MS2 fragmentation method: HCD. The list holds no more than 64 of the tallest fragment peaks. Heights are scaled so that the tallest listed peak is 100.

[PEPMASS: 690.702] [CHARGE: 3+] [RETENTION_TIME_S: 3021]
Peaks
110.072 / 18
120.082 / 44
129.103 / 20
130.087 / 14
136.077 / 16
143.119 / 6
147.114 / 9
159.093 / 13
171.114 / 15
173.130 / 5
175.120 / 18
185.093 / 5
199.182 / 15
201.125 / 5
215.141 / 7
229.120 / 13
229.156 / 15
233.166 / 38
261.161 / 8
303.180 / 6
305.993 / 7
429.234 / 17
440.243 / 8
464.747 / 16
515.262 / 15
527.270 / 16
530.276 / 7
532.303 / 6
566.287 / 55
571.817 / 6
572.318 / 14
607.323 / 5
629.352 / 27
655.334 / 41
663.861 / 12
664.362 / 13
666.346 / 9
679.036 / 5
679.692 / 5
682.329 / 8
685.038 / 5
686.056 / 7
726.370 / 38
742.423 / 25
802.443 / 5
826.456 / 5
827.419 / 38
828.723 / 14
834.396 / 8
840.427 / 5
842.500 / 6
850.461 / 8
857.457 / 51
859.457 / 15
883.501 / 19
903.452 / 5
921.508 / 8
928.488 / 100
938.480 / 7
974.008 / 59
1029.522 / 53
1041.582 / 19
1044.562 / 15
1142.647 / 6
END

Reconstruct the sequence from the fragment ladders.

The precursor at m/z 690.702 with charge 3+ has a neutral mass of 2069.084 Da.

y ladder, read from the C-terminal end, beginning with water plus a proton (19.018):
y1 175.120: +156.102 = R
y2 303.180: +128.060 = Q
y3 440.243: +137.063 = H
y4 527.270: +87.027 = S
y5 655.334: +128.064 = Q
y6 726.370: +71.036 = A
y7 827.419: +101.049 = T
y9 1029.522: +202.103 = perhaps T + T
Last y -> MH+ (whole peptide): 1040.57 = an unassigned stretch

Take a proton (1.007) as the start and read the b series from the N-terminus:
b(n) 530.276: +529.269 = an unassigned stretch
b(n) 629.352: +99.076 = V
b(n) 742.423: +113.071 = L/I
b(n) 857.457: +115.034 = D
b(n) 928.488: +71.031 = A
b(n) 1041.582: +113.094 = L/I
b(n) 1142.647: +101.065 = T

b 1142.647 plus y 827.419 differs from the neutral mass plus two protons by 101.03 = T

From these steps alone: [gap 529.269]VLDALTTTAQSHQR. Leu and Ile weigh the same, so both are written L.

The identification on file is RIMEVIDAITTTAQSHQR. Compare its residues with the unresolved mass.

529.269 Da is RIME, whose residues add up to 529.268.
Peptide mass: 2069.069 Da (calculated).

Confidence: 99%
Peaks accounted for: y1 at 175.12; y2 at 303.18; y3 at 440.24; y4 at 527.27; y5 at 655.33; y6 at 726.37; y7 at 827.42; y9 at 1029.52; y9++ at 515.26; y11++ at 607.32; b3++ at 201.13; b4 at 530.28; b5 at 629.35; b6 at 742.42; b7 at 857.46; b7++ at 429.23; b8 at 928.49; b8++ at 464.75; b9 at 1041.58; b10 at 1142.65; b10++ at 571.82; b7-NH3 at 840.43; b12-H2O++ at 663.86; b12-NH3++ at 664.36; prec-NH3+++ at 685.04; internal-IT at 215.14; internal-EV at 229.12; Imm-H at 110.07